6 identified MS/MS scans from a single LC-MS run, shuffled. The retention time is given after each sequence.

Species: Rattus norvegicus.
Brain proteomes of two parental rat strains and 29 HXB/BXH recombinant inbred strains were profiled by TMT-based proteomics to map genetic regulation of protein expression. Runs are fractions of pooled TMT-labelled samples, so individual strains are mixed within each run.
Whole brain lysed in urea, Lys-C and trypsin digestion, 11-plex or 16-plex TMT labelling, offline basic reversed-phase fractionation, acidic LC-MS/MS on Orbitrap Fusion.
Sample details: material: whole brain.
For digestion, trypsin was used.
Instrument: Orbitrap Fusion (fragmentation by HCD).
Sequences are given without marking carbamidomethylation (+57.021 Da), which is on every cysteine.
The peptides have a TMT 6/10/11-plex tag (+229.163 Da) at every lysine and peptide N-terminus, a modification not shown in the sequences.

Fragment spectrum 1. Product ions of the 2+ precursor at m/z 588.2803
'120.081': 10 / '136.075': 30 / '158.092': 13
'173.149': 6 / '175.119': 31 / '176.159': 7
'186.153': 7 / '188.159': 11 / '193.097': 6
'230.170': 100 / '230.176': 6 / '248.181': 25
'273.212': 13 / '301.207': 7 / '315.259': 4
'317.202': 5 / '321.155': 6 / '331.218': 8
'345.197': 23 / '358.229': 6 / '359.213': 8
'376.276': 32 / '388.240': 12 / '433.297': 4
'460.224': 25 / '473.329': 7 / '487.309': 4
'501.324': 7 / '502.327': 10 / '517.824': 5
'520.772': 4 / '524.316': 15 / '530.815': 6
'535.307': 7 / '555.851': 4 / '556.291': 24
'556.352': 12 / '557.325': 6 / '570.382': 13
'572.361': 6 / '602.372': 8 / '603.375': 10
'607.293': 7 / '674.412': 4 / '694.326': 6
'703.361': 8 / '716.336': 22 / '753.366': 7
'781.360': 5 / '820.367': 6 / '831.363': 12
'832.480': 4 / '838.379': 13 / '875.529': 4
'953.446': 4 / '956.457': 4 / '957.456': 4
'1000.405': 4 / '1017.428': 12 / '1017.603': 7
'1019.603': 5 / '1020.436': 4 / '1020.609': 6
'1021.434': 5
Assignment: DDFSSGYR (high)
Annotated peaks:
'120.081': 10 "immonium F" / '136.075': 30 "immonium Y" / '158.092': 13 "y1-NH3"
'173.149': 6 "?" / '175.119': 31 "y1" / '176.159': 7 "?"
'186.153': 7 "?" / '188.159': 11 "?" / '193.097': 6 "?"
'230.170': 100 "cleaved tag" / '230.176': 6 "?" / '248.181': 25 "?"
'273.212': 13 "?" / '301.207': 7 "?" / '315.259': 4 "?"
'317.202': 5 "a1" / '321.155': 6 "y2-NH3" / '331.218': 8 "?"
'345.197': 23 "b1" / '358.229': 6 "?" / '359.213': 8 "?"
'376.276': 32 "?" / '388.240': 12 "?" / '433.297': 4 "?"
'460.224': 25 "b2" / '473.329': 7 "?" / '487.309': 4 "?"
'501.324': 7 "?" / '502.327': 10 "?" / '517.824': 5 "?"
'520.772': 4 "?" / '524.316': 15 "?" / '530.815': 6 "?"
'535.307': 7 "?" / '555.851': 4 "?" / '556.291': 24 "?"
'556.352': 12 "?" / '557.325': 6 "?" / '570.382': 13 "?"
'572.361': 6 "?" / '602.372': 8 "?" / '603.375': 10 "?"
'607.293': 7 "b3" / '674.412': 4 "?" / '694.326': 6 "b4"
'703.361': 8 "?" / '716.336': 22 "y6" / '753.366': 7 "a5"
'781.360': 5 "b5" / '820.367': 6 "b6-H2O" / '831.363': 12 "y7"
'832.480': 4 "?" / '838.379': 13 "b6" / '875.529': 4 "?"
'953.446': 4 "?" / '956.457': 4 "?" / '957.456': 4 "?"
'1000.405': 4 "?" / '1017.428': 12 "?" / '1017.603': 7 "?"
'1019.603': 5 "?" / '1020.436': 4 "?" / '1020.609': 6 "?"
'1021.434': 5 "?"
Retention time: 20.3 min

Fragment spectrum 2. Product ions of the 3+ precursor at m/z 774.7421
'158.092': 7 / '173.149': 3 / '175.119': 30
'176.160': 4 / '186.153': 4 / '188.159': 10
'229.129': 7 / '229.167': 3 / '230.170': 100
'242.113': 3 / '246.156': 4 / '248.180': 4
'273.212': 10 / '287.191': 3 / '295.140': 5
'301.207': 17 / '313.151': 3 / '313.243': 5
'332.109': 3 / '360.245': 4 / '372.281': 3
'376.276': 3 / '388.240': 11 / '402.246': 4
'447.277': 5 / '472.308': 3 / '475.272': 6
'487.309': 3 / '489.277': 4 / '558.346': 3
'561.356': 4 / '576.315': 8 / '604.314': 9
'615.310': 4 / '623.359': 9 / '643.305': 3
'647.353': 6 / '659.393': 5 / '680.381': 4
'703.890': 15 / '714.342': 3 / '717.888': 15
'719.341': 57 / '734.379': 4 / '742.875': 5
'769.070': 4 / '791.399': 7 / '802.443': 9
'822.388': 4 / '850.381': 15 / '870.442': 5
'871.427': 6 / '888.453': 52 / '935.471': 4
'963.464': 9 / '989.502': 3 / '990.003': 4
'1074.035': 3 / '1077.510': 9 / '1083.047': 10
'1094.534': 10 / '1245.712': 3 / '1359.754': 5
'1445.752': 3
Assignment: ASSEDMLNKPGSASSGVAR (high)
Annotated peaks:
'158.092': 7 "y1-NH3" / '173.149': 3 "?" / '175.119': 30 "y1"
'176.160': 4 "?" / '186.153': 4 "?" / '188.159': 10 "?"
'229.129': 7 "y2-NH3" / '229.167': 3 "?" / '230.170': 100 "cleaved tag"
'242.113': 3 "int PGS" / '246.156': 4 "y2" / '248.180': 4 "?"
'273.212': 10 "a1" / '287.191': 3 "?" / '295.140': 5 "?"
'301.207': 17 "b1" / '313.151': 3 "int PGSA" / '313.243': 5 "?"
'332.109': 3 "int SED" / '360.245': 4 "a2" / '372.281': 3 "?"
'376.276': 3 "?" / '388.240': 11 "b2" / '402.246': 4 "y4"
'447.277': 5 "a3" / '472.308': 3 "int NK" / '475.272': 6 "b3"
'487.309': 3 "?" / '489.277': 4 "y5" / '558.346': 3 "?"
'561.356': 4 "?" / '576.315': 8 "y6" / '604.314': 9 "b4"
'615.310': 4 "?" / '623.359': 9 "y11^2" / '643.305': 3 "?"
'647.353': 6 "y7" / '659.393': 5 "?" / '680.381': 4 "y12^2"
'703.890': 15 "?" / '714.342': 3 "?" / '717.888': 15 "b9^2"
'719.341': 57 "b5" / '734.379': 4 "y8" / '742.875': 5 "?"
'769.070': 4 "prec-NH3^3" / '791.399': 7 "y9" / '802.443': 9 "y14^2"
'822.388': 4 "a6" / '850.381': 15 "b6" / '870.442': 5 "y10-H2O"
'871.427': 6 "y10-NH3" / '888.453': 52 "y10" / '935.471': 4 "a7"
'963.464': 9 "b7" / '989.502': 3 "b16^2" / '990.003': 4 "b16^2 M+1"
'1074.035': 3 "?" / '1077.510': 9 "b8" / '1083.047': 10 "?"
'1094.534': 10 "?" / '1245.712': 3 "y11" / '1359.754': 5 "y12"
'1445.752': 3 "?"
Retention time: 24.2 min

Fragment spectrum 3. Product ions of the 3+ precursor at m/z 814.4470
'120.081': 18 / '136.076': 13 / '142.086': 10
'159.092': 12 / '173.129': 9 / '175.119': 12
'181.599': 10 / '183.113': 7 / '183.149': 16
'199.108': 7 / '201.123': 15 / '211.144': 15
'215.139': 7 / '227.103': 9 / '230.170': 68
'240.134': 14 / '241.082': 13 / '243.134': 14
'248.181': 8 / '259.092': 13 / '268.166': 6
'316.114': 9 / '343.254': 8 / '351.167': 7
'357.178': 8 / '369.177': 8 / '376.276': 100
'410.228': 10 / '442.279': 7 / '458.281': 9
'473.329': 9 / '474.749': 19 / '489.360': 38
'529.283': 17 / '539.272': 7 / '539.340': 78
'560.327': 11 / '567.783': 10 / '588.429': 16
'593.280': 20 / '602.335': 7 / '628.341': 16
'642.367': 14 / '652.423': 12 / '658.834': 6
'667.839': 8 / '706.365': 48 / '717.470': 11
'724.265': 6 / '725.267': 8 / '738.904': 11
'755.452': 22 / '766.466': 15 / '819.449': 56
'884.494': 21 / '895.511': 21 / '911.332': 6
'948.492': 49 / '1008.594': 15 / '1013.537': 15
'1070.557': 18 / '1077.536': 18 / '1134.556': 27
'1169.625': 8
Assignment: M(ox)TDLLEEGVTVIENIYK (high)
Annotated peaks:
'120.081': 18 "?" / '136.076': 13 "immonium Y" / '142.086': 10 "?"
'159.092': 12 "?" / '173.129': 9 "int VT-CO" / '175.119': 12 "?"
'181.599': 10 "?" / '183.113': 7 "int VT-H2O" / '183.149': 16 "?"
'199.108': 7 "?" / '201.123': 15 "int VT" / '211.144': 15 "?"
'215.139': 7 "int LE-CO" / '227.103': 9 "?" / '230.170': 68 "cleaved tag"
'240.134': 14 "?" / '241.082': 13 "int EE-H2O" / '243.134': 14 "int LE"
'248.181': 8 "?" / '259.092': 13 "int EE" / '268.166': 6 "?"
'316.114': 9 "int EEG" / '343.254': 8 "?" / '351.167': 7 "?"
'357.178': 8 "int IEN" / '369.177': 8 "?" / '376.276': 100 "y1"
'410.228': 10 "?" / '442.279': 7 "?" / '458.281': 9 "?"
'473.329': 9 "?" / '474.749': 19 "?" / '489.360': 38 "?"
'529.283': 17 "b3-CH4SO" / '539.272': 7 "?" / '539.340': 78 "y2"
'560.327': 11 "?" / '567.783': 10 "?" / '588.429': 16 "?"
'593.280': 20 "b3" / '602.335': 7 "?" / '628.341': 16 "?"
'642.367': 14 "b4-CH4SO" / '652.423': 12 "y3" / '658.834': 6 "?"
'667.839': 8 "?" / '706.365': 48 "b4" / '717.470': 11 "?"
'724.265': 6 "?" / '725.267': 8 "?" / '738.904': 11 "?"
'755.452': 22 "b5-CH4SO" / '766.466': 15 "y4" / '819.449': 56 "b5"
'884.494': 21 "b6-CH4SO" / '895.511': 21 "y5" / '911.332': 6 "?"
'948.492': 49 "b6" / '1008.594': 15 "y6" / '1013.537': 15 "b7-CH4SO"
'1070.557': 18 "b8-CH4SO" / '1077.536': 18 "b7" / '1134.556': 27 "b8"
'1169.625': 8 "b9-CH4SO"
Retention time: 64.7 min

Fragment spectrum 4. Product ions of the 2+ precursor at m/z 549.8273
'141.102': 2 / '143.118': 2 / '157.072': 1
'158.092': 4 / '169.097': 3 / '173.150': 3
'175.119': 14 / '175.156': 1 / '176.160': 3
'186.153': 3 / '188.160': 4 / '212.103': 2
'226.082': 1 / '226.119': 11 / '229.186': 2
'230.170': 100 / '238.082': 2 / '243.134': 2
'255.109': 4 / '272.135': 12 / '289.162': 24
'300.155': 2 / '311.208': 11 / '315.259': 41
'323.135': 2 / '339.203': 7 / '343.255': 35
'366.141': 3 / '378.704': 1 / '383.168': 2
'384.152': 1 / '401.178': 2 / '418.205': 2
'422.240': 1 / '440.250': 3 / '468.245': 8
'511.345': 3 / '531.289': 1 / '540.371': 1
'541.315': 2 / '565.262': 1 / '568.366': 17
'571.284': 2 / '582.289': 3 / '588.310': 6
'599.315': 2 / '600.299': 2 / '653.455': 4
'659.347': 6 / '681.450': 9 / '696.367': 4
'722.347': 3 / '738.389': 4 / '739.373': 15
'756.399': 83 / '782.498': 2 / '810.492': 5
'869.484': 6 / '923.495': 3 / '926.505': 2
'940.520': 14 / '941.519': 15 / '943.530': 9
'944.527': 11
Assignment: IPAGLENR (high)
Annotated peaks:
'141.102': 2 "int PA-CO" / '143.118': 2 "?" / '157.072': 1 "?"
'158.092': 4 "y1-NH3" / '169.097': 3 "int PA" / '173.150': 3 "?"
'175.119': 14 "y1" / '175.156': 1 "?" / '176.160': 3 "?"
'186.153': 3 "?" / '188.160': 4 "?" / '212.103': 2 "?"
'226.082': 1 "?" / '226.119': 11 "int PAG" / '229.186': 2 "?"
'230.170': 100 "cleaved tag" / '238.082': 2 "?" / '243.134': 2 "int LE"
'255.109': 4 "?" / '272.135': 12 "y2-NH3" / '289.162': 24 "y2"
'300.155': 2 "int GLE" / '311.208': 11 "?" / '315.259': 41 "a1"
'323.135': 2 "?" / '339.203': 7 "int PAGL" / '343.255': 35 "b1"
'366.141': 3 "?" / '378.704': 1 "y7^2" / '383.168': 2 "?"
'384.152': 1 "?" / '401.178': 2 "y3-NH3" / '418.205': 2 "y3"
'422.240': 1 "?" / '440.250': 3 "?" / '468.245': 8 "int PAGLE"
'511.345': 3 "b3" / '531.289': 1 "y4" / '540.371': 1 "a4"
'541.315': 2 "prec-NH3^2" / '565.262': 1 "?" / '568.366': 17 "b4"
'571.284': 2 "y5-NH3" / '582.289': 3 "int PAGLEN" / '588.310': 6 "y5"
'599.315': 2 "?" / '600.299': 2 "?" / '653.455': 4 "a5"
'659.347': 6 "y6" / '681.450': 9 "b5" / '696.367': 4 "?"
'722.347': 3 "?" / '738.389': 4 "y7-H2O" / '739.373': 15 "y7-NH3"
'756.399': 83 "y7" / '782.498': 2 "a6" / '810.492': 5 "b6"
'869.484': 6 "?" / '923.495': 3 "?" / '926.505': 2 "?"
'940.520': 14 "?" / '941.519': 15 "?" / '943.530': 9 "?"
'944.527': 11 "?"
Retention time: 25.3 min

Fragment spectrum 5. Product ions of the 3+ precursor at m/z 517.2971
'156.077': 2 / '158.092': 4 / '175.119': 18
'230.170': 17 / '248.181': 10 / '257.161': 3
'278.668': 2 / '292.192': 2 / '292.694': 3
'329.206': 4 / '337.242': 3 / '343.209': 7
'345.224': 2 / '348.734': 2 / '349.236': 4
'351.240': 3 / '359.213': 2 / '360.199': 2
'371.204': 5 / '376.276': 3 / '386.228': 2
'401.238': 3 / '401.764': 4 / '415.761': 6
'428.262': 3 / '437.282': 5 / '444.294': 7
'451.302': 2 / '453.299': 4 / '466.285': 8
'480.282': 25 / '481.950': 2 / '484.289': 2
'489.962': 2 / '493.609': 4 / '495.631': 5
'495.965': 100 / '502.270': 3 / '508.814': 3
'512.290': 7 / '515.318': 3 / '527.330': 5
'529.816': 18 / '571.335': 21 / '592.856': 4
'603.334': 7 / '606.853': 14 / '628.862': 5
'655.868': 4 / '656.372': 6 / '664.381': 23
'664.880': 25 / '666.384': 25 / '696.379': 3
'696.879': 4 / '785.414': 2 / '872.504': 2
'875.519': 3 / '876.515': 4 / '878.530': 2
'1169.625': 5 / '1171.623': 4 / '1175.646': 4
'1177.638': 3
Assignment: NKEEVM(ox)AVR (high)
Annotated peaks:
'156.077': 2 "?" / '158.092': 4 "y1-NH3" / '175.119': 18 "y1"
'230.170': 17 "cleaved tag" / '248.181': 10 "?" / '257.161': 3 "y2-NH3"
'278.668': 2 "?" / '292.192': 2 "?" / '292.694': 3 "?"
'329.206': 4 "?" / '337.242': 3 "?" / '343.209': 7 "?"
'345.224': 2 "y3" / '348.734': 2 "?" / '349.236': 4 "?"
'351.240': 3 "b2^2" / '359.213': 2 "?" / '360.199': 2 "?"
'371.204': 5 "?" / '376.276': 3 "?" / '386.228': 2 "?"
'401.238': 3 "?" / '401.764': 4 "?" / '415.761': 6 "b3^2"
'428.262': 3 "y4-CH4SO" / '437.282': 5 "?" / '444.294': 7 "?"
'451.302': 2 "?" / '453.299': 4 "?" / '466.285': 8 "?"
'480.282': 25 "b4^2" / '481.950': 2 "?" / '484.289': 2 "?"
'489.962': 2 "?" / '493.609': 4 "?" / '495.631': 5 "?"
'495.965': 100 "prec-CH4SO^3" / '502.270': 3 "?" / '508.814': 3 "?"
'512.290': 7 "?" / '515.318': 3 "?" / '527.330': 5 "y5-CH4SO"
'529.816': 18 "b5^2" / '571.335': 21 "?" / '592.856': 4 "?"
'603.334': 7 "b6^2" / '606.853': 14 "?" / '628.862': 5 "?"
'655.868': 4 "?" / '656.372': 6 "y6-CH4SO" / '664.381': 23 "?"
'664.880': 25 "?" / '666.384': 25 "?" / '696.379': 3 "?"
'696.879': 4 "?" / '785.414': 2 "y7-CH4SO" / '872.504': 2 "?"
'875.519': 3 "?" / '876.515': 4 "?" / '878.530': 2 "?"
'1169.625': 5 "?" / '1171.623': 4 "?" / '1175.646': 4 "?"
'1177.638': 3 "?"
Retention time: 14.3 min

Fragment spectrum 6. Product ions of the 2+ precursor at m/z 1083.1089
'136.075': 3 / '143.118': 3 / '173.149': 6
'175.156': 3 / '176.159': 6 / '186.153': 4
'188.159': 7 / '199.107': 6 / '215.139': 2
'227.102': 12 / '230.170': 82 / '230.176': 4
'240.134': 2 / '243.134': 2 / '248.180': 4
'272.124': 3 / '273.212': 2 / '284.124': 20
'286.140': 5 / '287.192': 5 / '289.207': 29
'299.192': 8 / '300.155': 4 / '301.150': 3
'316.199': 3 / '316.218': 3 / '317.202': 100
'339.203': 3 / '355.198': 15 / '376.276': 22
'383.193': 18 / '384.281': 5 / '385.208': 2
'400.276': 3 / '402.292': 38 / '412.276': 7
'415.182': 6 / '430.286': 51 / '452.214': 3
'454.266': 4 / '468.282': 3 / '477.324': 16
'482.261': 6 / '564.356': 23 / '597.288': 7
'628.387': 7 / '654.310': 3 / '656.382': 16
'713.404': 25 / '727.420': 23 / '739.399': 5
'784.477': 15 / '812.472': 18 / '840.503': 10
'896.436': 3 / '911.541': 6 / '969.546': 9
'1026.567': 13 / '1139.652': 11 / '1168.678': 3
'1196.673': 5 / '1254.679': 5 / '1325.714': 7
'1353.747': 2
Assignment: SLPEGVVDGIEIYSTK (high)
Annotated peaks:
'136.075': 3 "immonium Y" / '143.118': 3 "?" / '173.149': 6 "?"
'175.156': 3 "?" / '176.159': 6 "?" / '186.153': 4 "?"
'188.159': 7 "?" / '199.107': 6 "int PE-CO" / '215.139': 2 "int IE-CO"
'227.102': 12 "int PE" / '230.170': 82 "cleaved tag" / '230.176': 4 "?"
'240.134': 2 "?" / '243.134': 2 "int IE" / '248.180': 4 "?"
'272.124': 3 "int VDG" / '273.212': 2 "?" / '284.124': 20 "int PEG"
'286.140': 5 "int EGV" / '287.192': 5 "?" / '289.207': 29 "a1"
'299.192': 8 "?" / '300.155': 4 "int GIE" / '301.150': 3 "?"
'316.199': 3 "?" / '316.218': 3 "?" / '317.202': 100 "b1"
'339.203': 3 "?" / '355.198': 15 "?" / '376.276': 22 "y1"
'383.193': 18 "int PEGV" / '384.281': 5 "?" / '385.208': 2 "int EGVV"
'400.276': 3 "?" / '402.292': 38 "a2" / '412.276': 7 "b2-H2O"
'415.182': 6 "int DGIE" / '430.286': 51 "b2" / '452.214': 3 "?"
'454.266': 4 "?" / '468.282': 3 "?" / '477.324': 16 "y2"
'482.261': 6 "int PEGVV" / '564.356': 23 "y3" / '597.288': 7 "int PEGVVD"
'628.387': 7 "a4" / '654.310': 3 "?" / '656.382': 16 "b4"
'713.404': 25 "b5" / '727.420': 23 "y4" / '739.399': 5 "?"
'784.477': 15 "a6" / '812.472': 18 "b6" / '840.503': 10 "y5"
'896.436': 3 "?" / '911.541': 6 "b7" / '969.546': 9 "y6"
'1026.567': 13 "b8" / '1139.652': 11 "y8" / '1168.678': 3 "a10"
'1196.673': 5 "b10" / '1254.679': 5 "y9" / '1325.714': 7 "b11"
'1353.747': 2 "y10"
Retention time: 52.9 min